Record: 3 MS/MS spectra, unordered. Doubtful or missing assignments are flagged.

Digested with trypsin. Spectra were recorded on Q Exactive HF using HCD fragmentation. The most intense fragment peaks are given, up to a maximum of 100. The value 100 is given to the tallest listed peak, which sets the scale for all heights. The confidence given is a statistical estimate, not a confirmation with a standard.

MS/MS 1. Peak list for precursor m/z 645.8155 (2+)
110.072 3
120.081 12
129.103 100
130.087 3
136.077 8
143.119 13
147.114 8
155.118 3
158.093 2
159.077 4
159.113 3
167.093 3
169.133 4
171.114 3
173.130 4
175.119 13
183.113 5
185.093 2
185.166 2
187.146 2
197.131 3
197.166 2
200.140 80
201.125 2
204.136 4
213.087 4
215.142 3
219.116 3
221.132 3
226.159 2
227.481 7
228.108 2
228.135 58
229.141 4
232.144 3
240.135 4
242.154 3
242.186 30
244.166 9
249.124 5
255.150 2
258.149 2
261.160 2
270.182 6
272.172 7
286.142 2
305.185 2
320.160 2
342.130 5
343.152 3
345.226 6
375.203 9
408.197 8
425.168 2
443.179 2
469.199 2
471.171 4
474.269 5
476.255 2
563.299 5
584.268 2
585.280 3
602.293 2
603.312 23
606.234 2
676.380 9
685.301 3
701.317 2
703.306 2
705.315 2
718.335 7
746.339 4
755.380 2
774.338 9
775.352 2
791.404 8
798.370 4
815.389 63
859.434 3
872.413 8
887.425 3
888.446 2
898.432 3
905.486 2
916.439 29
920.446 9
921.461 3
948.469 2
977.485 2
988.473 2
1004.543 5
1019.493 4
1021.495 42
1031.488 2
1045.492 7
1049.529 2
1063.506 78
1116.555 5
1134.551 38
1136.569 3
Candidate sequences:
  (cam)-VAFTPDEEIGR (0.80)
Annotation:
120.081  imm(F)
129.103  a1
143.119  internal IG-CO
158.093  y1-NH3
171.114  internal IG
175.119  y1
185.093  internal PD-CO
200.140  a2
213.087  internal PD
228.135  b2
229.141  b2 iso1
232.144  y2
249.124  internal FT
320.160  internal AFT
342.130  internal PDE
345.226  y3
375.203  b3
408.197  y7^2
443.179  internal TPDE
471.171  internal PDEE
474.269  y4
476.255  b4
603.312  y5
701.317  y6-NH3
718.335  y6
798.370  y7-NH3
815.389  y7
898.432  y8-H2O
916.439  y8
1045.492  y9-H2O
1063.506  y9
1134.551  y10

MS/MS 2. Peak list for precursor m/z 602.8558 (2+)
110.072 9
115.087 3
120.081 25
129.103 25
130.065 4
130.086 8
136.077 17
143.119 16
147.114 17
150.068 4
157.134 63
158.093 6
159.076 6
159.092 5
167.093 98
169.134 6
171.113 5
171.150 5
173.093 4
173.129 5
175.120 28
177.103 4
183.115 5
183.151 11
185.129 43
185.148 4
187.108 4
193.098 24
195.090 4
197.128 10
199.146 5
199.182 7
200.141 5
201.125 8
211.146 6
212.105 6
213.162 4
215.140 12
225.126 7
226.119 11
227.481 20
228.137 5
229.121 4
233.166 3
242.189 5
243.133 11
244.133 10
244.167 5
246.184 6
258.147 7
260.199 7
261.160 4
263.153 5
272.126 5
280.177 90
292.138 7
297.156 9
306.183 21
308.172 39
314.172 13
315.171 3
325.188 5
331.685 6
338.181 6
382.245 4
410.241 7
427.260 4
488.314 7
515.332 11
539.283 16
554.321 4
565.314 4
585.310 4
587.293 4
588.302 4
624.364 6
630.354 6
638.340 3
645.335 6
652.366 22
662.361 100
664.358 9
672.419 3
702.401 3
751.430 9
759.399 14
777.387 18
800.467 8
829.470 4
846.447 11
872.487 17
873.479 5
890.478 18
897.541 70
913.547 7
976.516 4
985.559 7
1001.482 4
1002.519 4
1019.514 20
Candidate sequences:
  H(cam)IPQALELVK (0.60)
  (cam)-HIPQALELVK (0.30)
Annotation, taking the likeliest candidate:
110.072  imm(H)
129.103  y1-H2O
130.086  y1-NH3
147.114  y1
167.093  a1
246.184  y2
280.177  a2
297.156  internal PQA
308.172  b2
314.172  internal ALE
410.241  internal IPQA
488.314  y4
539.283  internal PQALE
587.293  b5-NH3
652.366  internal PQALEL
672.419  y6
846.447  b7
897.541  y8

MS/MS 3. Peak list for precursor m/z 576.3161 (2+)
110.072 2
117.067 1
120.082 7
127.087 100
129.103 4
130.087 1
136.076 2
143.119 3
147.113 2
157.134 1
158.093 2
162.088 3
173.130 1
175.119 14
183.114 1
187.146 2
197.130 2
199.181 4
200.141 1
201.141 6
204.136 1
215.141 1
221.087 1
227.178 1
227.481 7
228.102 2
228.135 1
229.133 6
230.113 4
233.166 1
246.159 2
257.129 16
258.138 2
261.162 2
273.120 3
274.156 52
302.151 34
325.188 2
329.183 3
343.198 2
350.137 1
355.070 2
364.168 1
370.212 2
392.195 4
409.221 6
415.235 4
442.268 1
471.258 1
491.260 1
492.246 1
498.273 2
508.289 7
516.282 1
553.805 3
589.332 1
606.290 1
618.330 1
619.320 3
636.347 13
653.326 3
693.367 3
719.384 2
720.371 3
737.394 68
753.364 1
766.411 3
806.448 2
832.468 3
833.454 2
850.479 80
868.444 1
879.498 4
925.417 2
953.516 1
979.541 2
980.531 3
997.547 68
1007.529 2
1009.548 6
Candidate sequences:
  (cam)-PFITQVYAR (0.75)
Annotation:
120.082  imm(F)
127.087  a1
136.076  imm(Y)
158.093  y1-NH3
175.119  y1
187.146  internal IT-CO
197.130  internal IT-H2O
200.141  internal QV-CO
215.141  internal IT
228.135  internal QV
230.113  internal TQ
233.166  internal FI-CO
246.159  y2
261.162  internal FI
274.156  a2
302.151  b2
325.188  internal ITQ-H2O
329.183  internal TQV
343.198  internal ITQ
392.195  y3-NH3
409.221  y3
415.235  b3
442.268  internal ITQV
491.260  y4-NH3
492.246  internal TQVY
498.273  b4-H2O
508.289  y4
516.282  b4
619.320  y5-NH3
636.347  y5
719.384  y6-H2O
720.371  y6-NH3
737.394  y6
832.468  y7-H2O
833.454  y7-NH3
850.479  y7
979.541  y8-H2O
997.547  y8